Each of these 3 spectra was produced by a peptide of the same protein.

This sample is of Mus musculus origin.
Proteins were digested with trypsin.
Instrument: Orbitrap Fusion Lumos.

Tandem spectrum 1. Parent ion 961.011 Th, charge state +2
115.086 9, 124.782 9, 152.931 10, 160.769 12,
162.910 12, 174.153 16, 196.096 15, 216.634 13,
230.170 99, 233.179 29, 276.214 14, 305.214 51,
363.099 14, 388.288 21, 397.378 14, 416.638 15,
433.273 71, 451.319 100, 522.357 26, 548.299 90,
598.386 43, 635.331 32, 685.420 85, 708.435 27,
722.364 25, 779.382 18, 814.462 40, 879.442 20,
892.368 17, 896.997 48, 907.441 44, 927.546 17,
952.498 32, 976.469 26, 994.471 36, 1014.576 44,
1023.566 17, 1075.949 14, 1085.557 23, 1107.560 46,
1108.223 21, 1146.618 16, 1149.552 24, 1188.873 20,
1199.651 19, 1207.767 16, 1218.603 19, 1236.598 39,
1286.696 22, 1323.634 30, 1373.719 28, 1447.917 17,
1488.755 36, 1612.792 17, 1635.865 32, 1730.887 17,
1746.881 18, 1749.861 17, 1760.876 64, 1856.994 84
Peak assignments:
- y1+ +K(+304.21), 451.319
- y2+ +F, 598.386
- y3+ +S, 685.420
- y4+ +E, 814.462
- y5+ +L, 927.546
- y6+ +S, 1014.576
- y8+ +GQ, 1199.651
- y9+ +S, 1286.696
- y10+ +S, 1373.719
- y11+ +D, 1488.755
- b1+ +(+304.21)-Q, 433.273
- b2+ +D, 548.299
- b3+ +S, 635.331
- b4+ +S, 722.364
- b5+ +G, 779.382
- b6+ +Q, 907.441
- b7+ +S, 994.471
- b8+ +L, 1107.560
- b9+ +E, 1236.598
- b10+ +S, 1323.634
- b7-H2O+, 976.469
- b9-H2O+, 1218.603
- a6+, 879.442
- p-NH3++, 952.498
- tag ion, 305.214
Match: (+304.21)-QDSSGQSLESFK(+304.21)
Certainty: almost certain, 99%
Also possible: nothing close

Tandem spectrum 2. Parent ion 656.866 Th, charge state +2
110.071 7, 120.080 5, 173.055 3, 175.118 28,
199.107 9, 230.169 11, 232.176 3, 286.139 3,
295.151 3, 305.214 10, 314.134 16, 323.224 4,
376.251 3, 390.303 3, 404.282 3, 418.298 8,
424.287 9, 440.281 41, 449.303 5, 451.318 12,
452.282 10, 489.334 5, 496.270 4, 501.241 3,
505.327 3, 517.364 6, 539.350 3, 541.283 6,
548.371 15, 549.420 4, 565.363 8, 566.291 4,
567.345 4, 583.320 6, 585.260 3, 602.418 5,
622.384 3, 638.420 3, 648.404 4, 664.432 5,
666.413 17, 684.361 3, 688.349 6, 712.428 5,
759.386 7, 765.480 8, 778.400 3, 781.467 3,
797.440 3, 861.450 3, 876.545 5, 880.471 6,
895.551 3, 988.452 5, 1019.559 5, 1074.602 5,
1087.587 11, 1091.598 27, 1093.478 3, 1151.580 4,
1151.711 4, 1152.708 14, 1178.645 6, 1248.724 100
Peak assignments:
- y1+ +R, 175.118
- y7+, 861.450
- b1+ +(+304.21)-F, 452.282
- b2+ +L, 565.363
- b3+ +T, 666.413
- b5+ +PL, 876.545
- y5-CH4SO+, 583.320
- y6-CH4SO+, 684.361
- b3-H2O+, 648.404
- a1+, 424.287
- a3+, 638.420
- imm F, 120.080
- tag ion, 305.214
Match: (+304.21)-FLTPLM(+15.99)DR
Certainty: almost certain, 98%
Also possible: nothing close

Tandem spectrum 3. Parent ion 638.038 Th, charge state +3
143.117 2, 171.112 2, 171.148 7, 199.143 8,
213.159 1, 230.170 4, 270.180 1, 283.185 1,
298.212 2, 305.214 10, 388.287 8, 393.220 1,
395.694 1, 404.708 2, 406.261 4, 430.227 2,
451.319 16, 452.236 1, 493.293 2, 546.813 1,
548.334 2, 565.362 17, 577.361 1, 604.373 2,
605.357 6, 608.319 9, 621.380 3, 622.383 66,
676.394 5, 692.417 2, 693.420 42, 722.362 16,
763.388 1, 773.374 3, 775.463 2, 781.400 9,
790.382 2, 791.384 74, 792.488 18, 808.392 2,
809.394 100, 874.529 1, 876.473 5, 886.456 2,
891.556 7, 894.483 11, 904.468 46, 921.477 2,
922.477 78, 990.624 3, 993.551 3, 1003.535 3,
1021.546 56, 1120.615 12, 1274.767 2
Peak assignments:
- y1+ +K(+304.21), 451.319
- y2+ +N, 565.362
- y2++, 283.185
- y3+ +G, 622.383
- y4+ +A, 693.420
- y5+ +V, 792.488
- y6+ +V, 891.556
- y7+ +V, 990.624
- b1+ +(+304.21)-T, 406.261
- b2+ +S, 493.293
- b3+ +D, 608.319
- b4+ +N, 722.362
- b5+ +S, 809.394
- b6+ +I, 922.477
- b7+ +V, 1021.546
- b8+ +V, 1120.615
- y2-NH3+, 548.334
- y3-H2O+, 604.373
- y3-NH3+, 605.357
- y4-NH3+, 676.394
- y5-NH3+, 775.463
- y6-NH3+, 874.529
- b5-H2O+, 791.384
- b6-H2O+, 904.468
- b7-H2O+, 1003.535
- a5+, 781.400
- a6+, 894.483
- a7+, 993.551
- VA-CO internal, 143.117
- VA internal, 171.112
- VV-CO internal, 171.148
- VV internal, 199.143
- IV internal, 213.159
- VVA internal, 270.180
- VVV internal, 298.212
- tag ion, 305.214
Match: (+304.21)-TSDNSIVVVAGNK(+304.21)
Certainty: almost certain, 99%
Also possible: nothing close

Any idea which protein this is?
Myosin-binding protein C, fast-type (Mybpc2, Q5XKE0).

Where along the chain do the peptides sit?
QDSSGQSLESFK (154-165), TSDNSIVVVAGNK (544-556), FLTPLMDR (1045-1052).

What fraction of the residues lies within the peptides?
3% coverage, from 33 of 1136 residues.